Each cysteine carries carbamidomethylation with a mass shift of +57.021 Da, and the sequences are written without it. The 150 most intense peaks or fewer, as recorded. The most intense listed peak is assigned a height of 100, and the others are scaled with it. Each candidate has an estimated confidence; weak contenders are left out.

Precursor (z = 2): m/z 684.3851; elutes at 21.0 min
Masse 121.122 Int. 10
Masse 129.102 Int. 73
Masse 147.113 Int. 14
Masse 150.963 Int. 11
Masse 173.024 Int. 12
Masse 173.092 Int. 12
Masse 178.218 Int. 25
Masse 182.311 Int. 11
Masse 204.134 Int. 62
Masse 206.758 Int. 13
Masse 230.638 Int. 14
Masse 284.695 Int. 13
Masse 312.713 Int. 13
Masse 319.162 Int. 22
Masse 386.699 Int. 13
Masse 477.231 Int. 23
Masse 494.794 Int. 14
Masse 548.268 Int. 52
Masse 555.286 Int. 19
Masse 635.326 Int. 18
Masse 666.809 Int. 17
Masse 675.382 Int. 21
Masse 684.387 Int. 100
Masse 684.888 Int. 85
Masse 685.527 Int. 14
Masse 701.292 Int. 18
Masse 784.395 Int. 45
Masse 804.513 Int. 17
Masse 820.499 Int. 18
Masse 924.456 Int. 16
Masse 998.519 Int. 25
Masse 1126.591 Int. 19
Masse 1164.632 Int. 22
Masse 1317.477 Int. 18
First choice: KLQTIHVAGTN[Deamidated]GK
P(correct): 99%
Competing matches: nothing close
Modifications: deamidation on N11; Theoretical neutral mass: 1366.7569 Da; Precursor error: -0.9 ppm; Backbone bonds with an ion: 8 of 12; Protein match: Dihydrofolate synthase/folylpolyglutamate synthase (Fjoh_0461, A5FMS8); Position in protein: 45-57; Taxon: Flavobacterium johnsoniae; Observed mass: 1366.756 Da
Interpreted peaks: 147.11 -> y1, 204.13 -> y2, 319.16 -> y3, 477.23 -> y5, 548.27 -> y6, 784.40 -> y8, 998.52 -> y10, 1126.59 -> y11, 820.50 -> b7, 1164.63 -> b11, 129.10 -> y1-H2O, 555.29 -> y11-NH3^2, 675.38 -> precursor-H2O^2, 684.39 -> precursor^2, 684.89 -> precursor^2 iso1

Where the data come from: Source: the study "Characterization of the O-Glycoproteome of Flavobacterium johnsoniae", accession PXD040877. This sample is of Flavobacterium johnsoniae UW101 origin. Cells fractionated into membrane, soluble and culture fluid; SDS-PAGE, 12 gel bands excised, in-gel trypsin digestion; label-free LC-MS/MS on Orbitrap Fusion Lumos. Experimental condition: strain: UW101; extract: SDS-PAGE gel bands, trypsin digest. Proteins were proteolysed with trypsin. Run on Orbitrap Fusion Lumos.